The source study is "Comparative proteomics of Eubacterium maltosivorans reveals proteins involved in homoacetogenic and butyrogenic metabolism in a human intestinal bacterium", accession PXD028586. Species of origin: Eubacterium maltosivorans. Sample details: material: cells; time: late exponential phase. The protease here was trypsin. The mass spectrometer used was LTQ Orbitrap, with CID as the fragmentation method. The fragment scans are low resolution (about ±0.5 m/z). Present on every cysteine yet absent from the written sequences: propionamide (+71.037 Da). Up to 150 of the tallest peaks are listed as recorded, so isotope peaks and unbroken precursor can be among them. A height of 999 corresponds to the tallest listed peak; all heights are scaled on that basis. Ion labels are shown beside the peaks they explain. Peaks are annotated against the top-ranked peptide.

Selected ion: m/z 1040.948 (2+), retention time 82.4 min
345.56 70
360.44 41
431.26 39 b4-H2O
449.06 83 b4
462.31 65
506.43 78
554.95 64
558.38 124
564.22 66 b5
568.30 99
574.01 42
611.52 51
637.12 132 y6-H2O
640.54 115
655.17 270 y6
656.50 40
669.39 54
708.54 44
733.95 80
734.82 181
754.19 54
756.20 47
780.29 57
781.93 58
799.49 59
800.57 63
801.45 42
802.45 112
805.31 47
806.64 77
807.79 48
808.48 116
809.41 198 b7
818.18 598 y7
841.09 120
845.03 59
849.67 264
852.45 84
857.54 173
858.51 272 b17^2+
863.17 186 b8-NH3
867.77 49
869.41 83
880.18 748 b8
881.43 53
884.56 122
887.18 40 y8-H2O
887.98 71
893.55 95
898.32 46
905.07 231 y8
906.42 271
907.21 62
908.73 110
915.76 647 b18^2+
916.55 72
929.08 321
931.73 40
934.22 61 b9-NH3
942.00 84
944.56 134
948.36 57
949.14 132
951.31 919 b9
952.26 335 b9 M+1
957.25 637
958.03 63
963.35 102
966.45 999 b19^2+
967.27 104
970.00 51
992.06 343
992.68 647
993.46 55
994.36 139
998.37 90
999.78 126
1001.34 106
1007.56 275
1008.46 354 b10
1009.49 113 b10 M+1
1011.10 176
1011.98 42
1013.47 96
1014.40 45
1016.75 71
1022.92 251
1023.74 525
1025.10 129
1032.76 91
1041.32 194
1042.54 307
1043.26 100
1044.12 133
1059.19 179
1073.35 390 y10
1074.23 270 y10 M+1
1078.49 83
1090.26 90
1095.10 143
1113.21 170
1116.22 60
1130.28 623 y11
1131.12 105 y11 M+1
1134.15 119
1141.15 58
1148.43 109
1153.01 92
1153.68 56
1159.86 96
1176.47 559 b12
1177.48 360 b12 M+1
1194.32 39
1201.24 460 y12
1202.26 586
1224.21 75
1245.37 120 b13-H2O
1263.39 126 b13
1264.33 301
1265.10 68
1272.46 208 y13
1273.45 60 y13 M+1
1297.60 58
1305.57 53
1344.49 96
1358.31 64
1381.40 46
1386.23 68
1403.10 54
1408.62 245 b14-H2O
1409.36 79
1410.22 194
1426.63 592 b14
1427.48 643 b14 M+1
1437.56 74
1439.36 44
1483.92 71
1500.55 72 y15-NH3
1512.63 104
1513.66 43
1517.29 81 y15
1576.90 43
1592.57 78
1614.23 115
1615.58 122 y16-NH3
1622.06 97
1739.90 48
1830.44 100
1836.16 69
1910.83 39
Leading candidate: TLHPDNMAAGPASYGMTDTM (near certain)
PTMs: none; Molecular formula: C86H133N23O31S3; Backbone bonds with an ion: 12 of 19; Source protein: GGGtGRT protein (CPZ25_016665, A0A4V1GMD3); Protein positions: 265-284; Precursor neutral mass: 2079.881 Da; Cleavage: one end was not made by the enzyme; Order not shown by the fragments: T1-P4, N6-M7, P11-A12, G15-T17